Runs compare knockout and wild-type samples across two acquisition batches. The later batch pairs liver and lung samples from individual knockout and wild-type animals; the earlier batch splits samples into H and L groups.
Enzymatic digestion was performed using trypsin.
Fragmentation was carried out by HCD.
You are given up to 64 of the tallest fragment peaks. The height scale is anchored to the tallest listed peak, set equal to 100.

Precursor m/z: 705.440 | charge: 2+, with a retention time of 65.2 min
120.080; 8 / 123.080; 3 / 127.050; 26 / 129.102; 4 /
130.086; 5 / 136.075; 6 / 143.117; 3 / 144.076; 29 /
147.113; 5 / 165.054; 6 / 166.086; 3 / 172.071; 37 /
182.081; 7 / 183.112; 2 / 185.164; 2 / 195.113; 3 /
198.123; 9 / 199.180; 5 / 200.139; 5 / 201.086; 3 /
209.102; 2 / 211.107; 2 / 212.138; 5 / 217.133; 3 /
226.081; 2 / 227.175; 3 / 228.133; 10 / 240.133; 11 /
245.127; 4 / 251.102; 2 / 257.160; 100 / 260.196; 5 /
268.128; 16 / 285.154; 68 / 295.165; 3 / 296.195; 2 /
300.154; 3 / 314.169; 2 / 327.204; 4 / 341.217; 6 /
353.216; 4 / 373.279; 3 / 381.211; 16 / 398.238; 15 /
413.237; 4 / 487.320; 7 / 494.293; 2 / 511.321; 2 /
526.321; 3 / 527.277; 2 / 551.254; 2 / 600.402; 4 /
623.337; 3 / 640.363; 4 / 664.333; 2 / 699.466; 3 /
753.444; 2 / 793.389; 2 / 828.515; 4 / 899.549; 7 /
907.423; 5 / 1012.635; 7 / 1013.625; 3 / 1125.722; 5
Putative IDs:
1. [Carbamidomethyl]-NLLLAEVINIIK: 80%
Measured neutral mass: 1408.865 Da
Explained peaks: 147.113 is y1 +K; 260.196 is y2 +I; 373.279 is y3 +I; 487.320 is y4 +N; 600.402 is y5 +I; 699.466 is y6 +V; 828.515 is y7 +E; 899.549 is y8 +A; 1012.635 is y9 +L; 1125.722 is y10 +L; 172.071 is b1 +[Carbamidomethyl]-N; 285.154 is b2 +L; 398.238 is b3 +L; 511.321 is b4 +L; 129.102 is y1-H2O; 130.086 is y1-NH3; 268.128 is b2-NH3; 381.211 is b3-NH3; 494.293 is b4-NH3; 144.076 is a1; 257.160 is a2; 199.180 is int LL-CO; 200.139 is int IN-CO; 201.086 is int AE; 227.175 is int LL; 228.133 is int IN; 300.154 is int AEV; 314.169 is int LAE; 341.217 is int INI; 413.237 is int LAEV